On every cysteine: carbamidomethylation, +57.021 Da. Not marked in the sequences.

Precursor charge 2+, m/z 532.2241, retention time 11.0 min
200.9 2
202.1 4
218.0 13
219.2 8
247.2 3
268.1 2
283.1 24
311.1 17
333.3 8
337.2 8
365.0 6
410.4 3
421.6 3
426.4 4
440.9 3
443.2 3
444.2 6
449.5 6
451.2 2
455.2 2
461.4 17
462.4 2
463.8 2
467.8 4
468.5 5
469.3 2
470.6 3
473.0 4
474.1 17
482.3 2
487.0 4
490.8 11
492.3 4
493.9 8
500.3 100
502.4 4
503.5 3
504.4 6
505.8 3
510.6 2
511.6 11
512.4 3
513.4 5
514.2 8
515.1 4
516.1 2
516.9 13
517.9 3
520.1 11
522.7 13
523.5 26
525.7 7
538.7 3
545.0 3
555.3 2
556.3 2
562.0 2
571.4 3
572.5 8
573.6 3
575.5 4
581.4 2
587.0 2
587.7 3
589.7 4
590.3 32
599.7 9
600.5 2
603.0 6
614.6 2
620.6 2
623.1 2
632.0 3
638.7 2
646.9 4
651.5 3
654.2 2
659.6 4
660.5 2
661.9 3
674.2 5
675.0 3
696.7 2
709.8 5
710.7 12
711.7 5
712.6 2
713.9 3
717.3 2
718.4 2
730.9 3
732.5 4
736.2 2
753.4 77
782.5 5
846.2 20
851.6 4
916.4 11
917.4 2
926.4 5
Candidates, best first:
1. M(ox)YYEQDAK: very high
Elemental formula: C46H66N10O17S; Theoretical neutral mass: 1062.4328 Da; Error: +0.8 ppm; Bond coverage: 6 of 7; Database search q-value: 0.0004; Source protein: Ketol-acid reductoisomerase (NADP(+)) (ilvC, A0A136WBH6); Protein positions: 4-11; Species: Anaerotignum neopropionicum; Observed mass: 1062.434 Da; Order not shown by the fragments: A7-K8
Annotated peaks:
218.0	y2
333.3	y3
461.4	y4
590.3	y5
753.4	y6
916.4	y7
311.1	b2
474.1	b3
846.2	b6
443.2	y4-H2O
283.1	a2
523.5	precursor-H2O 2+
462.4	y4 isotope

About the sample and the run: Species in the dataset: Acetobacterium wieringae and Anaerotignum neopropionicum DSM 3847. Conditions of this sample: strain: Acetobacterium wieringae strain JM + Anaerotignum neopropionicum DSM 3847; material: cell pellet; treatment: carbon monoxide with 20 mM acetate; medium: basal medium with 1 mM formate, 0.1 g/L yeast extract, 20 mM acetate, CO/N2/CO2 (50:30:20) headspace; time: day 4; extract: SDS lysate, in-gel trypsin digest; fraction: gel slice 2. Protease: trypsin. The measurements used LTQ Orbitrap as the mass spectrometer and CID for fragmentation. Fragment m/z values are accurate only to about 0.5.